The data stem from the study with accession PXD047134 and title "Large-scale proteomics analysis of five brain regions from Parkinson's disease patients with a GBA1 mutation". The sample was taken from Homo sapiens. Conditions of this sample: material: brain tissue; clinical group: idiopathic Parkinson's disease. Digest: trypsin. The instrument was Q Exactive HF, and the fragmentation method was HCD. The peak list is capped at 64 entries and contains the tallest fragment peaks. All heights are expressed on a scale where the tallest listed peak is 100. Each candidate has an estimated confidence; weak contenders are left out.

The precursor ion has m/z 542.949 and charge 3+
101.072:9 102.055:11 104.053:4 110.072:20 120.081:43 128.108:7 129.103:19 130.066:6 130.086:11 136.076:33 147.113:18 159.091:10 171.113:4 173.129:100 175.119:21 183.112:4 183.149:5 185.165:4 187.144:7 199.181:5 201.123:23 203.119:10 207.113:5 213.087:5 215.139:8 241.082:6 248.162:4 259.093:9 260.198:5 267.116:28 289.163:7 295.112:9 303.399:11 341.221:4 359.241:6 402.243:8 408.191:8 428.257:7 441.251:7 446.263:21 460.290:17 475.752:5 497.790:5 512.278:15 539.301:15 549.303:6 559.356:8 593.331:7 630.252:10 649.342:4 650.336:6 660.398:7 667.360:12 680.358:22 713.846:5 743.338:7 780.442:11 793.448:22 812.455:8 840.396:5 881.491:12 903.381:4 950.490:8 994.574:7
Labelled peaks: 173.129 = a2, 201.123 = b2, 175.119 = y1, 110.072 = immonium H, 539.301 = y4, 667.360 = y5, 881.491 = y7, 780.442 = y6, 102.055 = immonium E, 101.072 = immonium Q, 402.243 = y3, 994.574 = y8, 289.163 = y2, 441.251 = y7^2, 549.303 = y9^2, 650.336 = y5-NH3, 497.790 = y8^2, 713.846 = y12^2, 649.342 = y11^2, 183.112 = b2-H2O
Best hit: SIEEACLTLQHLNR
Est. probability: 0.99
Not ruled out: none close
Bonds covered: 11 of 13; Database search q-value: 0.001; Neutral mass: 1625.825 Da